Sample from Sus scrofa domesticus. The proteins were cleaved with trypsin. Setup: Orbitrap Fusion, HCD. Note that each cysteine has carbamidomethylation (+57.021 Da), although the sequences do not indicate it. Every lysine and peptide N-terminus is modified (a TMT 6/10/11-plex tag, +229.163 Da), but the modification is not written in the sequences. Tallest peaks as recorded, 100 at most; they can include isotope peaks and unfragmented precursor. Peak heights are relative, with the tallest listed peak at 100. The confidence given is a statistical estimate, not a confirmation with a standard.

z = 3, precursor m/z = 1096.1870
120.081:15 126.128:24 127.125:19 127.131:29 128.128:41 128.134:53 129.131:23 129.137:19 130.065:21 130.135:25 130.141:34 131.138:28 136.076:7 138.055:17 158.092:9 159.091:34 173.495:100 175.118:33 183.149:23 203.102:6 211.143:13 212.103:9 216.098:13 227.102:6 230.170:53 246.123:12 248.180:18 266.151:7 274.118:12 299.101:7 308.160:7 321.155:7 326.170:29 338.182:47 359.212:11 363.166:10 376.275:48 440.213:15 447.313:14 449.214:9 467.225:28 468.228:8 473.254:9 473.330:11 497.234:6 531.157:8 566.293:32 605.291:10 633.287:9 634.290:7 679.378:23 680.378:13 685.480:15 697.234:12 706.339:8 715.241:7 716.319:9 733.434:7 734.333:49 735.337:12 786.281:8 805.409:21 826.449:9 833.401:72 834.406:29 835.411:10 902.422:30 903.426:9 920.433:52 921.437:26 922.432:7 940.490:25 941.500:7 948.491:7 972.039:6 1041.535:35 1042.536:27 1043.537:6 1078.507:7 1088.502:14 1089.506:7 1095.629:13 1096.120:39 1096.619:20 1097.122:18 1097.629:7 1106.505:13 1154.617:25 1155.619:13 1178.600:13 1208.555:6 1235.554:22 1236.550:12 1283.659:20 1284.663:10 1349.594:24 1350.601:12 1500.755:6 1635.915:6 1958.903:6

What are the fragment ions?
y1 = 175.118, y2 = 338.182, y3 = 467.225, y4 = 566.293, y5 = 679.378, y6 = 826.449, y7 = 940.490, y8 = 1041.535, y9 = 1154.617, y10 = 1283.659, b1 = 359.212, b2 = 473.254, b3 = 633.287, b4 = 734.333, b5 = 833.401, b6 = 920.433, b7 = 1106.505, b8 = 1235.554, b9 = 1349.594, y1-NH3 = 158.092, y2-NH3 = 321.155, y3-H2O = 449.214, b4-H2O = 716.319, b6-H2O = 902.422, b7-H2O = 1088.502, a3 = 605.291, a4 = 706.339, a5 = 805.409, internal PL-CO = 183.149, internal PL = 211.143, internal NP = 212.103, internal TN = 216.098, internal SW-CO = 246.123, internal SW = 274.118, internal PLD = 326.170, internal TNF = 363.166, internal NPLD = 440.213, internal PLDNG = 497.234, imm(F) = 120.081, imm(Y) = 136.076, imm(W) = 159.091, intact tag = 230.170, reporter ion = 126.128, reporter ion = 127.125, reporter ion = 127.131, reporter ion = 128.128, reporter ion = 128.134, reporter ion = 129.131, reporter ion = 129.137, reporter ion = 130.135, reporter ion = 130.141, reporter ion = 131.138, y3 iso1 = 468.228, b3 iso1 = 634.290, y5 iso1 = 680.378, b4 iso1 = 735.337, b5 iso1 = 834.406, b5 iso2 = 835.411, b6-H2O iso1 = 903.426, b6 iso1 = 921.437, y7 iso1 = 941.500, y8 iso1 = 1042.536, y8 iso2 = 1043.537, b7-H2O iso1 = 1089.506, y9 iso1 = 1155.619, b8 iso1 = 1236.550, y10 iso1 = 1284.663, b9 iso1 = 1350.601

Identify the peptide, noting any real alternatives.
- ENCTVSWENPLDNGGTEITNFIVEYR 0.99